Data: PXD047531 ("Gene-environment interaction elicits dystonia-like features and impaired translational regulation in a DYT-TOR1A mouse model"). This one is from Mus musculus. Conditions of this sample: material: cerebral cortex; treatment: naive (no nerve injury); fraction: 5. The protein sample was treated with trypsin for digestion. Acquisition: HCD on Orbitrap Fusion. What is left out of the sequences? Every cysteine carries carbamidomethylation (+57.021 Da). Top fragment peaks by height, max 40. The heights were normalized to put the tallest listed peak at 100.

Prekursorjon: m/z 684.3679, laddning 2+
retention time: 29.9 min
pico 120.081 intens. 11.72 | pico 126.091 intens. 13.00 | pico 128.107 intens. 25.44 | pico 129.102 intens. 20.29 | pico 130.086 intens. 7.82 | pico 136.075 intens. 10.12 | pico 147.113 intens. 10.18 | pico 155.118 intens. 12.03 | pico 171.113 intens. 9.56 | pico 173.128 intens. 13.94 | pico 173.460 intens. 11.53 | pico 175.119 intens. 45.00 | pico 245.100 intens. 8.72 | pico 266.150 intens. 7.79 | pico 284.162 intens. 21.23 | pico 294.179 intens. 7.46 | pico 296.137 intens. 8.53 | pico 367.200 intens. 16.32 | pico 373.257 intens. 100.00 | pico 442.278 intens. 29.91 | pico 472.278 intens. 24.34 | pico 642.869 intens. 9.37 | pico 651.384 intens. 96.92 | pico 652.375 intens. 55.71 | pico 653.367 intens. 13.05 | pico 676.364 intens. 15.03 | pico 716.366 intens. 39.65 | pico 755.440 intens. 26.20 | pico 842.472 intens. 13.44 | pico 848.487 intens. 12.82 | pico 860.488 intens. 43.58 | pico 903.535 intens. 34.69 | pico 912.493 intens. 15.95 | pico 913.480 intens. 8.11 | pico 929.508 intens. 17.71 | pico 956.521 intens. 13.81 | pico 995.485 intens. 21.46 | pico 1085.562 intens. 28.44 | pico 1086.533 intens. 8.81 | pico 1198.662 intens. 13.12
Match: (ac)-LQTAPVPM(ox)PDLK [0.35]
Observed mass: 1366.721 Da
Ions assigned:
  128.107 a1
  129.102 y1-H2O
  130.086 y1-NH3
  147.113 y1
  266.150 b2-H2O
  284.162 b2
  367.200 b3-H2O
  472.278 y4
  652.375 b6
  716.366 y6
  848.487 y8-CH4SO
  912.493 y8
  929.508 b9-CH4SO